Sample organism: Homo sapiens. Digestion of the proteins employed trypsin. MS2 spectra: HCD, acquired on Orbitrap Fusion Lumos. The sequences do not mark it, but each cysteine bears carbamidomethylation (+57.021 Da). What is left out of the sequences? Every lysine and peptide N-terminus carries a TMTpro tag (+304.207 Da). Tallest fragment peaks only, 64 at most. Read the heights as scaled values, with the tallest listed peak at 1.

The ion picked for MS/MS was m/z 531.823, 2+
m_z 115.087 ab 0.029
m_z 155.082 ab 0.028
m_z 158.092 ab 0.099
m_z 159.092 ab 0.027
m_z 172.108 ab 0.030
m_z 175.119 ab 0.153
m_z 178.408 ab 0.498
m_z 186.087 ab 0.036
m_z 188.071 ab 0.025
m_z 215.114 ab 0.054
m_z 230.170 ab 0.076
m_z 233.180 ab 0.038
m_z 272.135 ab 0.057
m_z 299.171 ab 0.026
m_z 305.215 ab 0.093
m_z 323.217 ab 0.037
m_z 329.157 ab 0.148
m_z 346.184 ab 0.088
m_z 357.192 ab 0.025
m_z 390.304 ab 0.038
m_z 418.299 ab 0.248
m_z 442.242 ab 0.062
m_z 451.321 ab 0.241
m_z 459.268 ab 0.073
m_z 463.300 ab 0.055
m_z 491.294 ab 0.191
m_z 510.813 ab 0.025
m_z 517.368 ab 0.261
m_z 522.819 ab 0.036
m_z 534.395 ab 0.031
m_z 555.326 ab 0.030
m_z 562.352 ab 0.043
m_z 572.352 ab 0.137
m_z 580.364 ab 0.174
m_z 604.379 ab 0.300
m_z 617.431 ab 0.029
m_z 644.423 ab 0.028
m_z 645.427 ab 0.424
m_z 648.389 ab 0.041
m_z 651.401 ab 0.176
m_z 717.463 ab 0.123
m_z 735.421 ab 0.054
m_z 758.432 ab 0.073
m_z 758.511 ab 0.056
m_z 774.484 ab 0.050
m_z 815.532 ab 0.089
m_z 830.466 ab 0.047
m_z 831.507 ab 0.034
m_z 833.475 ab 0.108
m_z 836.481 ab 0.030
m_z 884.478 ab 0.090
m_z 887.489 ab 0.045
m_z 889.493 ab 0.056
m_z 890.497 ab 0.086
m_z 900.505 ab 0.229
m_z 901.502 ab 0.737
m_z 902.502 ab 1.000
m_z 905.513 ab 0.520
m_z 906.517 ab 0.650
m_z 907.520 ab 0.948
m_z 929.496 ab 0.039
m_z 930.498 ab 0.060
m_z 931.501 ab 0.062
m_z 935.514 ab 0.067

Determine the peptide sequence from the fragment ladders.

Charge 2+ and m/z 531.823 put the neutral mass of the precursor at 1061.631 Da.

We read the y series from the C-terminus, starting from water plus a proton (19.018):
y1 175.119: +156.101 = R
y 346.184: +171.065 = a gap that may be G + N (this step gives no order)
y 459.268: +113.084 = L/I
y 572.352: +113.084 = L/I
From the last y ion to the intact peptide (MH+): 490.29 = W with the terminal +304.21

Take a proton (1.007) as the start and read the b series from the N-terminus:
b1 491.294: +490.287 = W with the terminal +304.21
b2 604.379: +113.085 = L/I
b3 717.463: +113.084 = L/I
b4 774.484: +57.021 = G
b5 831.507: +57.023 = G
Interval from the last b ion to the full peptide (MH+ less H2O): 213.12 = a gap that may be G + R, or N + V (this step gives no order)

Given the precursor mass, the b ion at 831.507 and the y ion at 175.119 break bonds that are 57.02 apart: G

This spectrum was matched to WLIGGGR, which has a computed mass of 1061.631 Da. The masses do not tell L from I, so that choice is not read from the ladders.

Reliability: 99%
Matched peaks:
ion	m/z
y1 +R	175.12
y4 +GGG	346.18
y5 +I	459.27
y6 +L	572.35
b1 +W	491.29
b2 +L	604.38
b3 +I	717.46
b4 +G	774.48
b5 +G	831.51
y1-NH3	158.09
y2-NH3	215.11
y3-NH3	272.14
y4-NH3	329.16
y5-NH3	442.24
y6-NH3	555.33
a1	463.30
p-H2O(2+)	522.82
W immonium	159.09
cleaved tag	305.22